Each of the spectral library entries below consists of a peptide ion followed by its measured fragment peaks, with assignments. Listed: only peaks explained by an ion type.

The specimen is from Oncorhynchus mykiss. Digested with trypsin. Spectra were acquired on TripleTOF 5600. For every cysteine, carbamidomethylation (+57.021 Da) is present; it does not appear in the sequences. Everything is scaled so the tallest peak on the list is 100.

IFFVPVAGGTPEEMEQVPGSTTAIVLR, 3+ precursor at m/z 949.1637
[233.1647:6] a2
[261.1598:18] b2
[268.1627:2] internal PVA
[313.1476:2] internal GGTP
[356.1429:4] internal PEE
[387.2723:2] y3
[408.2230:12] b3
[500.3499:2] y4
[507.2912:5] b4
[571.3888:3] y5
[604.3531:2] b5
[616.2288:3] internal PEEME
[703.4148:2] b6
[744.2816:5] internal PEEMEQ
[860.5212:3] y8
[917.5410:8] y9
[989.5418:2] b10
[1014.5859:100] y10
[1113.6779:7] y11
[1344.6658:2] b13
[1370.7593:3] y13
Match confidence: near certain, 99%

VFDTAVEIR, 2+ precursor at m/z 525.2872
[219.1498:29] a2
[247.1455:12] b2
[272.1615:16] internal TAV
[288.2016:16] y2
[417.2405:17] y3
[516.3225:21] y4
[534.2602:12] b5
[587.3555:16] y5
[688.4101:50] y6
[785.4120:25] y7-18
[803.4219:100] y7
[932.5059:8] y8-18
[950.4932:45] y8
Match confidence: near certain, 99%

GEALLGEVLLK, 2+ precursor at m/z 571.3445
[213.1602:8] internal VL
[258.1108:52] b3
[260.1994:16] y2
[300.1579:20] internal LGE
[371.1989:24] b4
[399.2258:22] internal LGEV
[771.5043:100] y7
[884.5894:28] y8
Match confidence: near certain, 99%

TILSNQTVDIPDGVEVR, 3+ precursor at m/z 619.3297
[201.1252:5] internal LS
[215.1055:3] internal VD
[215.1403:15] b2
[274.1928:8] y2
[386.1990:16] y7^2+
[444.2094:5] internal QTVD
[559.3180:19] y5
[674.3488:19] y6
[741.3821:5] b7-17
[758.3987:10] b7
[771.4034:100] y7
[884.4950:6] y8
[955.4789:6] b9-17
[972.5153:16] b9
[999.5285:15] y9
[1098.5825:8] y10
Match confidence: near certain, 99%